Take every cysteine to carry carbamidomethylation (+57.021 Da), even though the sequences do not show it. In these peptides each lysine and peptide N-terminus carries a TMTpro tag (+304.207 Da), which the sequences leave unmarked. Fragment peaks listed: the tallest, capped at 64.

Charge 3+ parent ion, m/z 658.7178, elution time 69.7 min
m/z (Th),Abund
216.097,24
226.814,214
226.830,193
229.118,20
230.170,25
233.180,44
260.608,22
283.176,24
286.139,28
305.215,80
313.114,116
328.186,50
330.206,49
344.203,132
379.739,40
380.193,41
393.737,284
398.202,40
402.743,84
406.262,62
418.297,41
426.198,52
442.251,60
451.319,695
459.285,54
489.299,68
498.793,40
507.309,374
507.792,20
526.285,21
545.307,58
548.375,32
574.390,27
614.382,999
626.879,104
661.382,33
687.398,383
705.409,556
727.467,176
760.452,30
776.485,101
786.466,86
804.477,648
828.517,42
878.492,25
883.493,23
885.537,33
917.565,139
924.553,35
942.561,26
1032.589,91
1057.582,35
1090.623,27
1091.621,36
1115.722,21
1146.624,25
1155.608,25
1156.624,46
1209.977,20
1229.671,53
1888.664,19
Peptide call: TTPTVLDGGTLYK
Confidence: near certain, 99%
Close rivals: -
Molecular formula: C77[13C]14H150N16[15N]4O27; Theoretical neutral mass: 1973.1330 Da; Matched intensity: 70%; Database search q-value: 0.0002; Source protein: CUB domain-containing protein (Bd1137, Q6MNU6); Position in protein: 1434-1446; Taxon: Bdellovibrio bacteriovorus; Precursor neutral mass: 1973.132 Da; Residues whose order the peaks leave open: P3-T4
Matched peaks:
451.319 y1
614.382 y2
727.467 y3
828.517 y4
885.537 y5
942.561 y6
1057.582 y7
406.262 b1
507.309 b2
705.409 b4
804.477 b5
917.565 b6
1032.589 b7
1146.624 b9
924.553 y6-18
489.299 b2-18
687.398 b4-18
786.466 b5-18
1229.671 b10-18
776.485 a5
216.097 internal-GGT
229.118 internal-LD
286.139 internal-LDG
328.186 internal-VLD
526.285 internal-PTVLD
305.215 intact tag

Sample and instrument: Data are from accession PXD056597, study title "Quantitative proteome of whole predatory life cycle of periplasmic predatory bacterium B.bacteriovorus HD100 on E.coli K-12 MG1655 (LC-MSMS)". The sample analysed here came from Bdellovibrio bacteriovorus HD100. Digestion enzyme: trypsin. Mass spectrometer: Orbitrap Fusion Lumos.